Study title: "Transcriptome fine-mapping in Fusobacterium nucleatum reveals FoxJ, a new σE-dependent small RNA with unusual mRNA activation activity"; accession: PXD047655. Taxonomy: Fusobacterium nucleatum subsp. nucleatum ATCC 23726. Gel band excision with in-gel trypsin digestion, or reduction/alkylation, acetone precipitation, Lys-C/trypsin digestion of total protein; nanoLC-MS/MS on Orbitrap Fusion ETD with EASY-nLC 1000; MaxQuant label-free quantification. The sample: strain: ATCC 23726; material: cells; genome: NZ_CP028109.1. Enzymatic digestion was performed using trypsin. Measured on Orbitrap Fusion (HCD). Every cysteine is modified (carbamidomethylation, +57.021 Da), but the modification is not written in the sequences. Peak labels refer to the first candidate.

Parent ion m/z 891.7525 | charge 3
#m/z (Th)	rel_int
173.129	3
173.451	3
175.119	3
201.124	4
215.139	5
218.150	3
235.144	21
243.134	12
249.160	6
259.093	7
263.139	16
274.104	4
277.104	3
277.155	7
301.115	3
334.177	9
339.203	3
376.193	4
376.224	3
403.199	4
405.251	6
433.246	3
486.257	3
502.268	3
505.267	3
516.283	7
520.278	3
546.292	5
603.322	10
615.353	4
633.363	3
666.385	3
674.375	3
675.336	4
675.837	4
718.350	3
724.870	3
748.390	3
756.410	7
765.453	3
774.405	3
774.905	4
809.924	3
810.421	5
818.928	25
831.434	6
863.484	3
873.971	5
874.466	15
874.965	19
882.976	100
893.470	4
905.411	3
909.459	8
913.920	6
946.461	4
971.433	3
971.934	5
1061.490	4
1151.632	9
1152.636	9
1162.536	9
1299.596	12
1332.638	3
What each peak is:
y1 175.12
y3 376.19
y5 603.32
y6 718.35
y7 831.43
y8 946.46
y9 1061.49
y10 1162.54
y11 1299.60
y16++ 913.92
y17++ 971.43
b2 263.14
b3 376.22
b4 505.27
y16-NH3++ 905.41
a2 235.14
y17++ iso1 971.93
Proposed peptide: YVIELNN[+0.9840]GEQNVHTDDIDNLSNR
Confidence: very likely
PTMs: deamidation on N7
Molecular formula: C111H173N33O44
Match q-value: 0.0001
Taxon: Fusobacterium nucleatum
Order not fixed by the main ion series: Y1-V2, L5-N6, G8-V12, N19-L20, S21-N22